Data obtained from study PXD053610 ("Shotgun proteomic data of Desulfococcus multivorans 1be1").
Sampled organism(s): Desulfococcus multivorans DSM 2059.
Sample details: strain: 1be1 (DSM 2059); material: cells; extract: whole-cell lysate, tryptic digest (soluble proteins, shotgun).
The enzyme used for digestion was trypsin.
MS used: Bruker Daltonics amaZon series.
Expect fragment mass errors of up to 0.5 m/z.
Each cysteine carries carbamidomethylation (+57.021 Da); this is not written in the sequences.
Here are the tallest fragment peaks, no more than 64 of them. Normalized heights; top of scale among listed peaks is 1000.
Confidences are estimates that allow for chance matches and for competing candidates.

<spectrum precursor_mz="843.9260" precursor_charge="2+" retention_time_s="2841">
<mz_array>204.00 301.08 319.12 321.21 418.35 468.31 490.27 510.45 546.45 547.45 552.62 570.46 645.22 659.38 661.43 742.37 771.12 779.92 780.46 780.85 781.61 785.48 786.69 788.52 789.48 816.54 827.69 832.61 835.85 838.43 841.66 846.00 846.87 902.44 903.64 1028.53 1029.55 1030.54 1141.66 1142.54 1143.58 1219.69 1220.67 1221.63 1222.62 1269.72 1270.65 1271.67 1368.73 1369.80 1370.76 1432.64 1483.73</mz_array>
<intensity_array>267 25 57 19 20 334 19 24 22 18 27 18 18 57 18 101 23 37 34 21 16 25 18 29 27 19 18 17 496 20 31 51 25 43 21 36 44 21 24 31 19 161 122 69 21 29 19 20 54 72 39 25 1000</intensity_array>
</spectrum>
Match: RVPDTSENEIQVN[Deamidated]GK (confident, 99%)
Precursor mass error: +9.1 ppm | Organism: Desulfococcus multivorans
Peak assignments:
204.00: y2
301.08: y3-H2O
319.12: y3
418.35: y4
468.31: b4
546.45: y5
659.38: y6
742.37: b13 2+
785.48: b7
788.52: y7
835.85: precursor-NH3 2+
902.44: y8
903.64: y8 13C
1028.53: b9
1141.66: b10
1219.69: y11
1220.67: y11 13C
1269.72: b11
1270.65: b11 13C
1368.73: b12
1483.73: b13